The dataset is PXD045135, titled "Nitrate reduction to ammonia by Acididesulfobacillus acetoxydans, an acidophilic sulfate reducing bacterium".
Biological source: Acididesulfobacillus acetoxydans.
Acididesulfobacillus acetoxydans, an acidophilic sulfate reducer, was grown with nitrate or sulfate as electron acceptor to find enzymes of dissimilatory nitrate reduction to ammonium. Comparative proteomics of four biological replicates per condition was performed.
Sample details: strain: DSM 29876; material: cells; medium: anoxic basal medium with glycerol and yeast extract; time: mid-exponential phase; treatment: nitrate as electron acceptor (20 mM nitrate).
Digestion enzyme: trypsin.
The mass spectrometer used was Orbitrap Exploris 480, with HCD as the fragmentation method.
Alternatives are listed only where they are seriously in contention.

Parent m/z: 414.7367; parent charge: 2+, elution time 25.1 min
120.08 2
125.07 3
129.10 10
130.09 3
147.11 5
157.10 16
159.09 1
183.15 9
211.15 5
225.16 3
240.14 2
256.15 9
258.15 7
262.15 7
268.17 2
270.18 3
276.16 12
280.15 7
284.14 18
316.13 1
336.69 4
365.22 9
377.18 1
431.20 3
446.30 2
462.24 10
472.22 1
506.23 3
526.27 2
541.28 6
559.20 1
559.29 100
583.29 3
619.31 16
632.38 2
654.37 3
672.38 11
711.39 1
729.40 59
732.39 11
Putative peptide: VGLPWEK
ID confidence: 0.99
PTMs: none
Formula: C40H61N9O10
Calculated mass: 827.4541 Da
From protein: Aldehyde dehydrogenase B (DEACI_0771, A0A8S0WW96)
Protein positions: 315-321
Species: Acididesulfobacillus acetoxydans
Assignments:
a2 129.10
y1-NH3 130.09
y1 147.11
b2 157.10
immonium W 159.09
int(LP-CO) 183.15
int(LP) 211.15
int(PW-CO) 256.15
y2-H2O 258.15
int(GLP) 268.17
b3 270.18
y2 276.16
y4 2+ 280.15
int(PW) 284.14
int(WE) 316.13
y5 2+ 336.69
y3 462.24
int(LPWE) 526.27
y4-H2O 541.28
y4 559.29
y5-H2O 654.37
y5 672.38
y6-H2O 711.39
y6 729.40